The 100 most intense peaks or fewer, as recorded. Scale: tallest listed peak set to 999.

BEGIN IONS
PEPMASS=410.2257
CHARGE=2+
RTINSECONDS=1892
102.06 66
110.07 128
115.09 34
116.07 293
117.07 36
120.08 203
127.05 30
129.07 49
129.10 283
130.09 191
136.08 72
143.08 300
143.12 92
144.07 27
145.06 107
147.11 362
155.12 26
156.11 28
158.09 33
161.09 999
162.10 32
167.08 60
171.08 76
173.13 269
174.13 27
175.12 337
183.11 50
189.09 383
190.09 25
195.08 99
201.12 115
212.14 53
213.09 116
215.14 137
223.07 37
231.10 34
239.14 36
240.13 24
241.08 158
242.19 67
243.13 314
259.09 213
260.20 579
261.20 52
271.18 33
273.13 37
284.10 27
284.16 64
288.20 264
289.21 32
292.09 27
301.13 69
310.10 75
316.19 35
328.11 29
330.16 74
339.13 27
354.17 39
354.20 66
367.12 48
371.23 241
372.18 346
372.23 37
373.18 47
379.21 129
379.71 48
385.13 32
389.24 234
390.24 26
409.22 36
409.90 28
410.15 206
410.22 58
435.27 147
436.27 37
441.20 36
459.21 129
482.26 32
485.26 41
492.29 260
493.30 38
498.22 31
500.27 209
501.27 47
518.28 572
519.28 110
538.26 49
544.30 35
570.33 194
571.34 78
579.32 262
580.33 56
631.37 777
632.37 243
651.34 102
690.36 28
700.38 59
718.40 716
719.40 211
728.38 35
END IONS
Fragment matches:
| m/z | ion |
|---|---|
| 147.11 | y1 |
| 260.20 | y2 |
| 389.24 | y3 |
| 518.28 | y4 |
| 631.37 | y5 |
| 316.19 | y5++ |
| 718.40 | y6 |
| 189.09 | b2 |
| 129.10 | y1-H2O |
| 130.09 | y1-NH3 |
| 242.19 | y2-H2O |
| 371.23 | y3-H2O |
| 500.27 | y4-H2O |
| 700.38 | y6-H2O |
| 171.08 | b2-H2O |
| 284.16 | b3-H2O |
| 161.09 | a2 |
| 173.13 | internal-SL-CO |
| 183.11 | internal-SL-H2O |
| 201.12 | internal-SL |
| 215.14 | internal-LE-CO |
| 231.10 | internal-EE-CO |
| 241.08 | internal-EE-H2O |
| 243.13 | internal-LE |
| 259.09 | internal-EE |
| 330.16 | internal-SLE |
| 354.17 | internal-LEE-H2O |
| 372.18 | internal-LEE |
| 459.21 | internal-SLEE |
| 485.26 | internal-LEEL |
| 102.06 | immonium E |
| 162.10 | a2 M+1 |
| 174.13 | internal-SL-CO M+1 |
| 190.09 | b2 M+1 |
| 261.20 | y2 M+1 |
| 372.23 | y3-H2O M+1 |
| 373.18 | internal-LEE M+1 |
| 390.24 | y3 M+1 |
| 501.27 | y4-H2O M+1 |
| 519.28 | y4 M+1 |
| 632.37 | y5 M+1 |
| 719.40 | y6 M+1 |
Matches: {"TSLEELK": 0.90, "TSIEEIK": 0.10}
Formula: C35H62N8O14; Precursor mass error: -2.1 ppm; Matched intensity: 64%; Backbone bonds with an ion: 6 of 6; Precursor neutral mass: 818.437 Da

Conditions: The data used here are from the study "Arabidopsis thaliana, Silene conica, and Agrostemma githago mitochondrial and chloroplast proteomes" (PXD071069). Sample conditions: organism: Arabidopsis thaliana; strain: Col-0; material: purified chloroplasts from rosette leaves; time: about 9 weeks after sowing; medium: potting mix, short day (10 h light); extract: PreOmics iST lysis, S-trap tryptic digest. The digesting enzyme was trypsin. Note that the data were acquired on Q Exactive HF with HCD fragmentation.